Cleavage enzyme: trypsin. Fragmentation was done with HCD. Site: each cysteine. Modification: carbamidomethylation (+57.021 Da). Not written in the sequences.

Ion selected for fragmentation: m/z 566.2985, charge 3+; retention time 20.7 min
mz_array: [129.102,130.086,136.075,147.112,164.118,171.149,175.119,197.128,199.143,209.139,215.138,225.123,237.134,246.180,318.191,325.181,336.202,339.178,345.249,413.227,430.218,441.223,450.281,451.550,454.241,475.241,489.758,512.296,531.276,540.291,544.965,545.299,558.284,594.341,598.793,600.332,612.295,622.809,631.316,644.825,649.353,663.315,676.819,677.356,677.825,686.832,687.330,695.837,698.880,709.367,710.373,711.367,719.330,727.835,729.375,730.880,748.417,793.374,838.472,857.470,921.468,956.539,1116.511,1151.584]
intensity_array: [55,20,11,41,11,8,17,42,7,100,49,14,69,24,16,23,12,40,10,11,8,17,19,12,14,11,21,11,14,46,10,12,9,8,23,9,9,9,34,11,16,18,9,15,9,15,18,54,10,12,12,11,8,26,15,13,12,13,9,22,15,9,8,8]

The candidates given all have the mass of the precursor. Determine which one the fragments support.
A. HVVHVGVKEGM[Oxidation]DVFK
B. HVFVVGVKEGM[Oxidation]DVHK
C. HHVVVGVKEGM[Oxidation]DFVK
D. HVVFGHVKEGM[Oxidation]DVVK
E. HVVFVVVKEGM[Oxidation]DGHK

Choose D, HVVFGHVKEGM[Oxidation]DVVK. Matching b and y ions: 5 for A, 4 for B, 4 for C, 12 for D and 5 for E.

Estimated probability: 99%
Fragment ions: 129.102 y1-H2O | 130.086 y1-NH3 | 147.112 y1 | 209.139 a2 | 237.134 b2 | 246.180 y2 | 318.191 b3-H2O | 336.202 b3 | 339.178 b6++ | 345.249 y3 | 441.223 internal VFGH | 512.296 a5 | 540.291 b5 | 544.965 parent-CH4SO+++ | 545.299 parent-CH4SO+++ isotope | 600.332 y6-CH4SO | 649.353 a6 | 676.819 b12++ | 677.356 b6 | 698.880 y13-CH4SO++ | 729.375 y7-CH4SO | 730.880 y13++ | 793.374 y7 | 857.470 y8-CH4SO | 921.468 y8 | 956.539 y9-CH4SO